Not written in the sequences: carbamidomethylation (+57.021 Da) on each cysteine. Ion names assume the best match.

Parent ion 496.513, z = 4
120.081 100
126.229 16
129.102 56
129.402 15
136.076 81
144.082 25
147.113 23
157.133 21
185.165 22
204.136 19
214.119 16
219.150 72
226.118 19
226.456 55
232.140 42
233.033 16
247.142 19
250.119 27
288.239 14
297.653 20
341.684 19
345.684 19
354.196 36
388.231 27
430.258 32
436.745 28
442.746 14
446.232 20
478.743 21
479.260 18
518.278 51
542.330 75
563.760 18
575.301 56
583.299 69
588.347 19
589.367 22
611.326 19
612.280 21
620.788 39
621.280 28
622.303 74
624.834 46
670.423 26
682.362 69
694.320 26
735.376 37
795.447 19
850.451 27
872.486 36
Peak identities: 129.102 [y1-H2O] | 136.076 [imm(Y)] | 147.113 [y1] | 204.136 [y2] | 226.118 [int(PGA)] | 436.745 [y9^2+] | 518.278 [y10^2+] | 542.330 [y6] | 575.301 [y11^2+] | 624.834 [y12^2+] | 670.423 [y7] | 735.376 [b7] | 872.486 [y9]
Possible sequences: {"AEGHNLIVNYSDKPGALGK": "99%"}
Modifications: none; Formula: C87H139N25O28; Calculated monoisotopic mass: 1982.0221 Da; Bonds covered: 8 of 18

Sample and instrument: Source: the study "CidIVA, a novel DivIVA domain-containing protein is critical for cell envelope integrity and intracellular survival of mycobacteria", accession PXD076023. FLAG immunoprecipitation from cell lysates; reduction with TCEP, alkylation with iodoacetamide, trypsin digestion 16 h at 37 °C, C18 cleanup; LC-MS/MS on Orbitrap, Proteome Discoverer results. The sample: organism: Mycobacterium smegmatis; material: cell lysate immunoprecipitate; treatment: anti-FLAG pull-down; time: 12 h growth. Proteins were proteolysed with trypsin. MS2 spectra: HCD, acquired on orbitrap.